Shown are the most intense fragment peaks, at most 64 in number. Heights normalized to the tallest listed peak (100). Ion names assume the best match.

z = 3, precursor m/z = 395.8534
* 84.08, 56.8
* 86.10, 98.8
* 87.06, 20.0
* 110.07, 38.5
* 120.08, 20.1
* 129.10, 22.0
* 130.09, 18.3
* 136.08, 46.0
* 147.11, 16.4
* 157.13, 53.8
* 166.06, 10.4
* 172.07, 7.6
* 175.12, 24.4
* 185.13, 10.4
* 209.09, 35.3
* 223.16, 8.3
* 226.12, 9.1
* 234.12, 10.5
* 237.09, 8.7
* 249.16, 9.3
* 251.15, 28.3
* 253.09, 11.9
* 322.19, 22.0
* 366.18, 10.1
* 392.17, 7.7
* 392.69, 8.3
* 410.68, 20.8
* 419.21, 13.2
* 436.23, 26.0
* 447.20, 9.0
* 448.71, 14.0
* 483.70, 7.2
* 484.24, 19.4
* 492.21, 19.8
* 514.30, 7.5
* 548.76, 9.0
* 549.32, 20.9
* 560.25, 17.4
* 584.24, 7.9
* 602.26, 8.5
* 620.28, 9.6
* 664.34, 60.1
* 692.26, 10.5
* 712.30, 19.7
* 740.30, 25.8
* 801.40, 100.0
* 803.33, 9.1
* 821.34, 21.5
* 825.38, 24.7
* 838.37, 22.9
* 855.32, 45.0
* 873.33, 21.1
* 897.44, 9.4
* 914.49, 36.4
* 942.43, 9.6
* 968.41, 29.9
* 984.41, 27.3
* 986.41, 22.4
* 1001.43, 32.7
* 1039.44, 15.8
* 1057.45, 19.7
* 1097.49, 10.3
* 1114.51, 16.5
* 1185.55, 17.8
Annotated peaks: 86.10 is L/I immonium, 84.08 is K-NH3 immonium, 157.13 is a2, 136.08 is Y immonium, 1001.43 is y8, 984.41 is y8-NH3, 740.30 is b6, 838.37 is y7, 129.10 is y1-H2O, 821.34 is y7-NH3, 410.68 is y7-H2O²⁺, 492.21 is y8-H2O²⁺, 712.30 is a6, 130.09 is y1-NH3, 1185.55 is prec, 1114.51 is y9, 147.11 is y1, 1039.44 is b9, 692.26 is int PE(ca)QLAD, 185.13 is b2, 1097.49 is y9-NH3, 548.76 is y9-H2O²⁺
Best candidate: ALYPEQLADK plus a calcium ion in place of two protons (+37.947 Da), site not determined, probability 0.90
Protein's organism: Sordaria macrospora

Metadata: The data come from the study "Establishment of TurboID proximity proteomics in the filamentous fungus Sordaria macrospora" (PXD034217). The sample comes from Sordaria macrospora. Sample details: material: mycelium; medium: Sordaria Westergaard's medium with 50 nM biotin and 40 mg/L arginine; time: 4 days growth; treatment: biotin boost 10 µM, 30 min; extract: biotin affinity purification (Strep-Tactin). Digestion: trypsin. Measured on Q Exactive HF. Multiply charged fragments may be listed at their singly charged m/z, since the data were charge-deconvoluted.